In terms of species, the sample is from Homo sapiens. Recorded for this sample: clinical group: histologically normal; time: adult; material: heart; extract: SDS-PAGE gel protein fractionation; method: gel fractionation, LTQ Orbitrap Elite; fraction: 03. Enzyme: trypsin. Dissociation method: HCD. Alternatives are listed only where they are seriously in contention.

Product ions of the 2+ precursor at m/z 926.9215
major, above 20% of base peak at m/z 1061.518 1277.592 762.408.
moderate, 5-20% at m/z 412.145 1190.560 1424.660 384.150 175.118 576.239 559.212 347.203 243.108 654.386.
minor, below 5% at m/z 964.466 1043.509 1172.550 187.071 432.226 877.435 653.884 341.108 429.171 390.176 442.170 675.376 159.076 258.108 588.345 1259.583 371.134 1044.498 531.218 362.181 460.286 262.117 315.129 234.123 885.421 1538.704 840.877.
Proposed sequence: N[Deamidated]AAGNFSEPSDSSGAITAR (confidence 0.99)
PTMs: deamidation on N1
Molecular formula: C75H117N23O32
Bonds covered: 15 of 18
Protein: Titin (TTN, Q8WZ42)
Residues: 25608-25626
Species: Homo sapiens
Observed mass: 1851.828 Da
Residues the ladder does not order: N1-A2, G14-A15, T17-A18
Ion assignments:
ion	m/z
y11	1061.52
y13	1277.59
y8	762.41
b5-NH3	412.15
y12	1190.56
y14	1424.66
y1	175.12
b6	576.24
b6-NH3	559.21
y3	347.20
internal-AGN	243.11
y10	964.47
y11-H2O	1043.51
y12-H2O	1172.55
b2	187.07
y9	877.44
b5	429.17
internal-AGNF	390.18
y7	675.38
a2	159.08
b3	258.11
y6	588.35
y13-H2O	1259.58
y11-NH3	1044.50
y4	460.29
internal-NF	262.12
b4	315.13
internal-NF-CO	234.12
y15	1538.70